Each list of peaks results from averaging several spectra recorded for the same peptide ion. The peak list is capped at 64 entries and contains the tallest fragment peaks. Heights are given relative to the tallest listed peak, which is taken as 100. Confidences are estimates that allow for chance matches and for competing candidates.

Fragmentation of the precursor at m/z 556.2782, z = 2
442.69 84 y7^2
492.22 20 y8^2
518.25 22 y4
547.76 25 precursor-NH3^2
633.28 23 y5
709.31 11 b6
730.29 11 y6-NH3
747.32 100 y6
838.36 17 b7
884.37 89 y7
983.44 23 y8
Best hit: KVHNDDEVR
Estimated probability: 99%
Could also be: none
Chemical formula: C45H74N16O17 | Calculated mass: 1110.5418 Da | Bond coverage: 7 of 8

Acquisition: The sample was taken from Zea mays. Fragmentation mode: CID.